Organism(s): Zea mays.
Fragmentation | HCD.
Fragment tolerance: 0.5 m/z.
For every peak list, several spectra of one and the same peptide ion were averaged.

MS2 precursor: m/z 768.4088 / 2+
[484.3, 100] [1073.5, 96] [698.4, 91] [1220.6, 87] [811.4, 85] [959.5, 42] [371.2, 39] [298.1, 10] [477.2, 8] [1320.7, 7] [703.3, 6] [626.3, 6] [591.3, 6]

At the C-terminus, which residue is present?
Arginine, symbol R.

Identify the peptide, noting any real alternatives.
TDVFDFLVDIVPR (prob. 0.99)

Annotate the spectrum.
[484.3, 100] [y4] [1073.5, 96] [y9] [698.4, 91] [y6] [1220.6, 87] [y10] [811.4, 85] [y7] [959.5, 42] [?] [371.2, 39] [y3] [298.1, 10] [b3-18] [477.2, 8] [?] [1320.7, 7] [?] [703.3, 6] [?] [626.3, 6] [?] [591.3, 6] [?]

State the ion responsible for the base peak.
At m/z 484.3 the ion is y4, which denotes the last 4 residues (IVPR), charge 1+.

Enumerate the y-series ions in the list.
y3, y4, y6, y7, y9 and y10.

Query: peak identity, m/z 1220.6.
Assignment for m/z 1220.6: y10, i.e. the last 10 residues (FDFLVDIVPR), charge 1+.